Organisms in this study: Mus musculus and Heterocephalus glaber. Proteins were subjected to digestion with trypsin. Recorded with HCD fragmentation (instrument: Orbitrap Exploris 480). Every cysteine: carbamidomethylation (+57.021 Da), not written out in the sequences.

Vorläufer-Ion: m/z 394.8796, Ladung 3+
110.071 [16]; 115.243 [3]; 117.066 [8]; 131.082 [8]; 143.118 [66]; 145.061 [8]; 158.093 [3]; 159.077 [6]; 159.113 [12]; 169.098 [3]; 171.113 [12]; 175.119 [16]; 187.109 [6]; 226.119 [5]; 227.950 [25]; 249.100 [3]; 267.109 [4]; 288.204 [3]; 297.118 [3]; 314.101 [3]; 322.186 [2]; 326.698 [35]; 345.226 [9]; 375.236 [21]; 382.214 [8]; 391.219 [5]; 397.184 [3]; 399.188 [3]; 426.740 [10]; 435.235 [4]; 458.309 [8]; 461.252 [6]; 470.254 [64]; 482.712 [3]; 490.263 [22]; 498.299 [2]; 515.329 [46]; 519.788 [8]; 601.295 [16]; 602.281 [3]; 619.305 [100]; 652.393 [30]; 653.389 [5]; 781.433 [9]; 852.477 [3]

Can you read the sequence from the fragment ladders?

The precursor at m/z 394.8796 with charge 3+ has a neutral mass of 1181.617 Da.

y ions: C-terminus first, starting mass water plus a proton (19.018):
y1 175.119: +156.101 = R
y2 288.204: +113.085 = L/I
y3 345.226: +57.022 = G
y4 458.309: +113.083 = L/I
y5 515.329: +57.020 = G
y6 652.393: +137.064 = H
y7 781.433: +129.040 = E
y8 852.477: +71.044 = A
End of the y ladder to MH+: 330.15 = a gap (residues unknown)

From these steps alone: <330.15>AEHGLGLR. Any L could be I.

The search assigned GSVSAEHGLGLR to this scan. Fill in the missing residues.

330.15: GSVS, 330.154 by calculation
Peptide mass: 1181.615 Da (calculated).

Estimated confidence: secure
Annotation:
175.119  y1
288.204  y2
345.226  y3
458.309  y4
515.329  y5
652.393  y6
326.698  y6^2
781.433  y7
391.219  y7^2
852.477  y8
426.740  y8^2
470.254  y9^2
519.788  y10^2
145.061  b2
158.093  y1-NH3
498.299  y5-NH3
382.214  y7-H2O^2
461.252  y9-H2O^2
226.119  b3-H2O
117.066  a2
131.082  int SA-CO
143.118  int GL-CO
159.077  int SA
159.113  int SV-CO
169.098  int SV-H2O
171.113  int GL
187.109  int SV
249.100  int EH-H2O
267.109  int EH
110.071  immonium H